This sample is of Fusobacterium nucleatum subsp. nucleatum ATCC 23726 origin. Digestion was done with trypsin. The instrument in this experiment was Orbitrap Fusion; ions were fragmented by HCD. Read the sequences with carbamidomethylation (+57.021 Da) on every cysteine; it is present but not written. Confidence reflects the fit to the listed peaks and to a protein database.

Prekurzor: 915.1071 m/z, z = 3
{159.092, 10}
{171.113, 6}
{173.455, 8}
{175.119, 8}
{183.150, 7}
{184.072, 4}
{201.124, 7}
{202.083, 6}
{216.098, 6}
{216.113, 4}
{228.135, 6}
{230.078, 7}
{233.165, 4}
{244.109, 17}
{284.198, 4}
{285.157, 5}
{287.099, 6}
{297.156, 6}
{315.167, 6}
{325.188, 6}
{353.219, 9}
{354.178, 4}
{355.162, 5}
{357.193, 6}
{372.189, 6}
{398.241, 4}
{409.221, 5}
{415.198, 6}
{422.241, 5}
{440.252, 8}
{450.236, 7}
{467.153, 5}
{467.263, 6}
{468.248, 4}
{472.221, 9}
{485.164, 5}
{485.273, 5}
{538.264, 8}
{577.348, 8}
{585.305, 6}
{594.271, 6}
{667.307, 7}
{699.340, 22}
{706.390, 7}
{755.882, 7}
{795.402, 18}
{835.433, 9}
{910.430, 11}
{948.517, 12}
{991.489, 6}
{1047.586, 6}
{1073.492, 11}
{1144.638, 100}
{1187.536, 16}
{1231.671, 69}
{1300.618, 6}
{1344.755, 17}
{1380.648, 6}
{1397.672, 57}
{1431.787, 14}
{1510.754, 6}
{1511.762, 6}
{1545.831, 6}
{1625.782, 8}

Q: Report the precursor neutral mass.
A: From (m/z − 1.00728) × 3 we get 2742.299 Da.

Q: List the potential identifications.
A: SGAGNDFLGWLDLPINYDKEEFSR
ID confidence: almost certain

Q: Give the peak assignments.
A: 159.092: imm. W | 175.119: y1 | 216.098: b3 | 287.099: int(GND) | 325.188: int(PIN) | 357.193: int(LGW) | 409.221: y3 | 415.198: int(WLD) | 472.221: int(GWLD) | 485.164: b6-NH3 | 538.264: y4 | 594.271: y9++ | 667.307: y5 | 699.340: y11++ | 755.882: y12++ | 795.402: y6 | 910.430: y7 | 991.489: y16++ | 1073.492: y8 | 1187.536: y9 | 1300.618: y10 | 1380.648: y11-NH3 | 1397.672: y11 | 1510.754: y12 | 1511.762: y12 13C | 1625.782: y13
Apparently also in the isolation window: IGLNSLSPVLEEAAFLR (2+, m/z 915.02): 171.113: b2 | 284.198: b3 | 398.241: b4 | 485.273: b5 | 577.348: y5 | 706.390: y6 | 835.433: y7 | 948.517: y8 | 1047.586: y9 | 1144.638: y10 | 1231.671: y11 | 1344.755: y12 | 1431.787: y13 | 1545.831: y14